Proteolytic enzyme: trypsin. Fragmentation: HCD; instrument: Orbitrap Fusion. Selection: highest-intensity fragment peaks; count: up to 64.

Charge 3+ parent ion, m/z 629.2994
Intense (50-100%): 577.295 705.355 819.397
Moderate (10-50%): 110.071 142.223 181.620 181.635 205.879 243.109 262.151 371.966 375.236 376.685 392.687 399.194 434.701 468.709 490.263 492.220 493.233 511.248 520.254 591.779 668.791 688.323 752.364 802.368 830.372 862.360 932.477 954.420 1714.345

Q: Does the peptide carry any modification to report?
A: No modifications to list.

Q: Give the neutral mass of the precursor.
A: 1884.876 Da; that is (m/z − 1.00728) times 3.

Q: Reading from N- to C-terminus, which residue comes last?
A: That is arginine (R).

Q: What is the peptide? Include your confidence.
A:
* HDKEIEDSLNQSDISR (confident, 99%)

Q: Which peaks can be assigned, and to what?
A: y7 819.397 | y5 577.295 | y6 705.355 | y3 375.236 | y4 490.263 | y2 262.151 | y7-NH3 802.368 | imm(H) 110.071 | b6 752.364 | b8-H2O 2+ 468.709 | b8 954.420 | b4-H2O 492.220 | y6-NH3 688.323 | int(NQ) 243.109 | y8 932.477 | b6 2+ 376.685

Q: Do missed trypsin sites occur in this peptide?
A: Uncut after K3; total 1.

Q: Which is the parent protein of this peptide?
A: ABC transporter C family member 1 (ABCC1, Q9C8G9), residues 1563 to 1578; the same sequence is also encoded elsewhere (other genes: 1).

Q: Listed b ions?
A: b6 and b8.